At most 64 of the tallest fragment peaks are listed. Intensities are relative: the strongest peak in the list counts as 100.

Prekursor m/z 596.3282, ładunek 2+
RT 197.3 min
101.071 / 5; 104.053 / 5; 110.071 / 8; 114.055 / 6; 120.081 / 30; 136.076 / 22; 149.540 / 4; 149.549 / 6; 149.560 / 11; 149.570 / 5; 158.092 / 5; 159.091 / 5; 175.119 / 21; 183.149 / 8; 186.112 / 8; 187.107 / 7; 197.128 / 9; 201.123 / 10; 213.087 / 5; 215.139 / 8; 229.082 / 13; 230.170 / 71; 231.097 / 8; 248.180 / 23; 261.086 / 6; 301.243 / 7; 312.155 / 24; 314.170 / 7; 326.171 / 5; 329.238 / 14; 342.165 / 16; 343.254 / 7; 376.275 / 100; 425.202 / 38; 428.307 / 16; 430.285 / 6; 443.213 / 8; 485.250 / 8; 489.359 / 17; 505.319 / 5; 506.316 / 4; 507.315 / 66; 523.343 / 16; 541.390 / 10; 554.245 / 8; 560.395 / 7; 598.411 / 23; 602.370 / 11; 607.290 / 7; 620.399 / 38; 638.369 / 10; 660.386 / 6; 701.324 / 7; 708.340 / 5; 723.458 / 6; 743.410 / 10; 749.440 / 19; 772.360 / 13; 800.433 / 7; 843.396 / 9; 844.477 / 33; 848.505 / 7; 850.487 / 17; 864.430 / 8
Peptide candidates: {"(ac)-ADLTELMK(tmt)": "secure"}
Molecular formula: C49[13C]4H91N10[15N]O17S
Calculated mass: 1190.6420 Da
Matched intensity: 44%
Source protein: Microsomal glutathione S-transferase 1 (MGST1, P79382)
Protein positions: 2-9
Organism: Sus scrofa
Precursor neutral mass: 1190.642 Da
Residues whose order the peaks leave open: none
Fragment annotation:
101.071 / 5 "unassigned"; 104.053 / 5 "immonium M"; 110.071 / 8 "unassigned"; 114.055 / 6 "b1"; 120.081 / 30 "unassigned"; 136.076 / 22 "unassigned"; 149.540 / 4 "unassigned"; 149.549 / 6 "unassigned"; 149.560 / 11 "unassigned"; 149.570 / 5 "unassigned"; 158.092 / 5 "unassigned"; 159.091 / 5 "unassigned"; 175.119 / 21 "unassigned"; 183.149 / 8 "unassigned"; 186.112 / 8 "unassigned"; 187.107 / 7 "unassigned"; 197.128 / 9 "unassigned"; 201.123 / 10 "unassigned"; 213.087 / 5 "unassigned"; 215.139 / 8 "unassigned"; 229.082 / 13 "b2"; 230.170 / 71 "intact tag"; 231.097 / 8 "unassigned"; 248.180 / 23 "unassigned"; 261.086 / 6 "unassigned"; 301.243 / 7 "unassigned"; 312.155 / 24 "unassigned"; 314.170 / 7 "a3"; 326.171 / 5 "unassigned"; 329.238 / 14 "unassigned"; 342.165 / 16 "b3"; 343.254 / 7 "unassigned"; 376.275 / 100 "y1"; 425.202 / 38 "b4-18"; 428.307 / 16 "unassigned"; 430.285 / 6 "unassigned"; 443.213 / 8 "b4"; 485.250 / 8 "unassigned"; 489.359 / 17 "unassigned"; 505.319 / 5 "unassigned"; 506.316 / 4 "unassigned"; 507.315 / 66 "y2"; 523.343 / 16 "unassigned"; 541.390 / 10 "unassigned"; 554.245 / 8 "b5-18"; 560.395 / 7 "unassigned"; 598.411 / 23 "unassigned"; 602.370 / 11 "unassigned"; 607.290 / 7 "unassigned"; 620.399 / 38 "y3"; 638.369 / 10 "unassigned"; 660.386 / 6 "unassigned"; 701.324 / 7 "unassigned"; 708.340 / 5 "unassigned"; 723.458 / 6 "unassigned"; 743.410 / 10 "unassigned"; 749.440 / 19 "y4"; 772.360 / 13 "unassigned"; 800.433 / 7 "unassigned"; 843.396 / 9 "unassigned"; 844.477 / 33 "unassigned"; 848.505 / 7 "unassigned"; 850.487 / 17 "y5"; 864.430 / 8 "unassigned"

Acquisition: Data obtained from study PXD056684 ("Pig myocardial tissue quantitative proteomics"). The biological material was derived from Sus scrofa domesticus. Digestion of the proteins employed trypsin. The mass spectrometer used was Orbitrap Fusion, with HCD as the fragmentation method.